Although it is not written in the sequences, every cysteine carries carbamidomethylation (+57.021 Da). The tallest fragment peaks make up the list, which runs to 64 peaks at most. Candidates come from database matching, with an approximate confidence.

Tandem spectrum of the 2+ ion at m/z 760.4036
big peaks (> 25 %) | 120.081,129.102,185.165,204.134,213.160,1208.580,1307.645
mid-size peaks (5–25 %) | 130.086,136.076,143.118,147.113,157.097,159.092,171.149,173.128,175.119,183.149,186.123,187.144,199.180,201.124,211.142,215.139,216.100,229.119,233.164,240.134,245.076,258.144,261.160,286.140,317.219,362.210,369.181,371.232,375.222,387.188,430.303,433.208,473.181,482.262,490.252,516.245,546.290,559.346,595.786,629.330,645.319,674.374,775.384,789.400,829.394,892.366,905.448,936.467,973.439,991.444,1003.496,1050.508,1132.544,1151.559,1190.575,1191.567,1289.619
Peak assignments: 147.11 y1 | 204.13 y2 | 317.22 y3 | 430.30 y4 | 559.35 y5 | 674.37 y6 | 789.40 y7 | 936.47 y8 | 1050.51 y9 | 1151.56 y10 | 1208.58 y11 | 1307.65 y12 | 213.16 b2 | 129.10 y1-18 | 130.09 y1-17 | 186.12 y2-18 | 1190.58 y11-18 | 595.79 y11-18(2+) | 645.32 y12-18(2+) | 185.17 a2 | 157.10 int(VG) | 216.10 int(TN) | 240.13 int(VGT-18) | 245.08 int(DE) | 258.14 int(VGT) | 120.08 Imm-F
Rank 1: LVVGTNFDDELIGK
Est. probability: 99%
Mods: none | Formula: C68H110N16O23 | Monoisotopic mass: 1518.7930 Da | Precursor error: -0.2 ppm | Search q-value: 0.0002 | Residues the ladder does not order: L1-V2

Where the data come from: Experimental condition: organism: Metallosphaera javensis; material: whole cells; treatment: none (host monoculture). The protease here was trypsin. Data were collected with HCD fragmentation on Orbitrap Exploris 480.